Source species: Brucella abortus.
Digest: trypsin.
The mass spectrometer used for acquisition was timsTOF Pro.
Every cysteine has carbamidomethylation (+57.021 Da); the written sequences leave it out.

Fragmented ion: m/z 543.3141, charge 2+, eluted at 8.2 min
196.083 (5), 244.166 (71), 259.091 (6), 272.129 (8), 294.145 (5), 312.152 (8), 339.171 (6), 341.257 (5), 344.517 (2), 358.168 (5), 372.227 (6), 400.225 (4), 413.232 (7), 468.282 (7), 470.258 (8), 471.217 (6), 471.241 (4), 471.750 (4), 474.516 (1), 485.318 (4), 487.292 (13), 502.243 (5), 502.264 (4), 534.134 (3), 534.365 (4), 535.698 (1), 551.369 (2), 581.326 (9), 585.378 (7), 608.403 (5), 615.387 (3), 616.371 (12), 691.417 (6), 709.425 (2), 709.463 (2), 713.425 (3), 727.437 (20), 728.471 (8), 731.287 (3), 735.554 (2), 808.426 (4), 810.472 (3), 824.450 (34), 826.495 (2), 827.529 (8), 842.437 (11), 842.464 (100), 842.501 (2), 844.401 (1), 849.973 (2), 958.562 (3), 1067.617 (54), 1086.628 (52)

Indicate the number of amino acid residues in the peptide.
It contains 9 residues.

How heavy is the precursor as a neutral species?
1084.614 Da, which is the difference m/z − 1.00728 multiplied by 2.

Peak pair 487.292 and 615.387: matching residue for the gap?
Gap of 128.095 observed, consistent with residue mass 128.095 for lysine (K).

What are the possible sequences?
{"EEVLKKDPK": "99%"}

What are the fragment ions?
244.166: y2 | 259.091: b2 | 341.257: VLK internal | 358.168: b3 | 372.227: KKD internal | 470.258: b8++ | 471.241: b4 | 487.292: y4 | 581.326: b5-H2O | 615.387: y5 | 709.425: b6-H2O | 727.437: b6 | 728.471: y6 | 824.450: b7-H2O | 827.529: y7 | 842.464: b7